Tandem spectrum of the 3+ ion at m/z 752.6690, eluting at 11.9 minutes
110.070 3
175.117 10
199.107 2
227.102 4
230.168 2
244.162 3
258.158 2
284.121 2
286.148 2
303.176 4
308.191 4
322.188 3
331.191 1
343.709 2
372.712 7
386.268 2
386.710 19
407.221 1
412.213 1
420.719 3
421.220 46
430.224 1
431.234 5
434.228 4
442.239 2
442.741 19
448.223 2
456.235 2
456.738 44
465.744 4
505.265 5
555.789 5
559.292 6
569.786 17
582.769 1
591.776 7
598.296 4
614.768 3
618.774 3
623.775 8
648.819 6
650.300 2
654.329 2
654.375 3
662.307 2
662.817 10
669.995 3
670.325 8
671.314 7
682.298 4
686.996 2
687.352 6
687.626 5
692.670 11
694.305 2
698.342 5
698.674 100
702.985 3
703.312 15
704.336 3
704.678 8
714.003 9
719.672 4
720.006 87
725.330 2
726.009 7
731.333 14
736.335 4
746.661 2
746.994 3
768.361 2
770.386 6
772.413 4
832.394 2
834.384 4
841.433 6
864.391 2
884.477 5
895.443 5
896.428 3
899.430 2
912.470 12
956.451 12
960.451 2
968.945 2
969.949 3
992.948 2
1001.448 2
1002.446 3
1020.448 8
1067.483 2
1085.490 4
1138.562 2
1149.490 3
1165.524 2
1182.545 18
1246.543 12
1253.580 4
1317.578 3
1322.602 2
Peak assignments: y1 175.117 | int(PE-CO) 199.107 | int(PE) 227.102 | tag ion 230.168 | b2 2+ 258.158 | int(PEG) 284.121 | y2-NH3 286.148 | y2 303.176 | b4 2+ 322.188 | b1 386.268 | b5 2+ 386.710 | b6-H3PO4 2+ 421.220 | y3 431.234 | b7-H3PO4 2+ 456.738 | b8-H3PO4 2+ 505.265 | y4 559.292 | b9-H3PO4 2+ 569.786 | y10-CH4SO 2+ 591.776 | b10-H3PO4 2+ 598.296 | y10-H2O 2+ 614.768 | b9 2+ 618.774 | y10 2+ 623.775 | b11-H3PO4 2+ 662.817 | y5-NH3 670.325 | y5 687.352 | prec-H3PO4 3+ 720.006 | prec-CH4SO 3+ 731.333 | b12-H3PO4 2+ 736.335 | prec-H2O 3+ 746.661 | prec-NH3 3+ 746.994 | y6-CH4SO 770.386 | b5 772.413 | y6 834.384 | b6-H3PO4 841.433 | b14-H3PO4 2+ 864.391 | y7-CH4SO 899.430 | b7-H3PO4 912.470 | y8-CH4SO 956.451 | y8-H2O 1002.446 | y8 1020.448 | y9-CH4SO 1085.490 | b9-H3PO4 1138.562 | y9 1149.490 | y10-CH4SO 1182.545 | y10 1246.543 | y11-CH4SO 1253.580 | y11 1317.578
Best match: [TMT6plex]-REGAES[Phospho]APEGEM[Oxidation]QQQQR
Chance of being right: 99%
Alternatives: -
Matched intensity: 59%
Cleavages seen: 14 of 16
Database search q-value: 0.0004
From protein: Y-box-binding protein 1 (ybx1, B5DE31)
Taxon: Danio rerio
Precursor neutral mass: 2254.985 Da

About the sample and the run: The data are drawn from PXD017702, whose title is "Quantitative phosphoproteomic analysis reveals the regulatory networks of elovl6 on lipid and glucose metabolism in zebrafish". Origin (species): Danio rerio. Liver lysis in 8 M urea, trypsin digestion, TMT labelling and pooling, high-pH reverse-phase fractionation into 6 fractions, IMAC phosphopeptide enrichment; nanoLC (EASY-nLC 1000) Q Exactive Plus DDA, HCD. Recorded for this sample: material: liver; extract: IMAC phosphopeptide enrichment; tmt mix: wild type and elovl6 knockout livers. Proteolytic enzyme: trypsin. The instrument was Q Exactive Plus, and the fragmentation method was HCD.